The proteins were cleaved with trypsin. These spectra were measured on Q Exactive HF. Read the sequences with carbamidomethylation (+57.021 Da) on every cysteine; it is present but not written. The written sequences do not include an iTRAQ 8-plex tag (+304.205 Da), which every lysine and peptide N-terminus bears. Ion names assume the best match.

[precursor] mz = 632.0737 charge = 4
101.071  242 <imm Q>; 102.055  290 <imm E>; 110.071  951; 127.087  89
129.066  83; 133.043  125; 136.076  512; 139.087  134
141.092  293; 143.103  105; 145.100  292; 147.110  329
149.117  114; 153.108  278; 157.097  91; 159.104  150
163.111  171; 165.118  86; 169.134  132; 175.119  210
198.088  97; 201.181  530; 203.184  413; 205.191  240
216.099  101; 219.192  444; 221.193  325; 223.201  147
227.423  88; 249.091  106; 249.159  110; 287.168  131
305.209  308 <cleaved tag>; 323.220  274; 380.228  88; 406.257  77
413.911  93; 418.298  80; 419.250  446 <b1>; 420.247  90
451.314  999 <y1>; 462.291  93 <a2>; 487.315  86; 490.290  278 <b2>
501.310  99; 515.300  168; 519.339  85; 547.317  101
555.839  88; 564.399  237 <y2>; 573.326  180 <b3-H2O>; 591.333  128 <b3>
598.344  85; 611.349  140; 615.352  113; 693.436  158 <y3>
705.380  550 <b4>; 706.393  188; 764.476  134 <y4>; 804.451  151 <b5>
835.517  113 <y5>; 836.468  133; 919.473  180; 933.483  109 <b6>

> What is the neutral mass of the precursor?
Computed: 2524.266 Da. Method: (m/z − 1.00728) × 4.

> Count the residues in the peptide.
Residue count: 17.

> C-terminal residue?
Lysine (K).

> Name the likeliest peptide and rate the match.
  NATNVEQSFM(+15.99)TM(+15.99)AAEIK [very strong, 99%]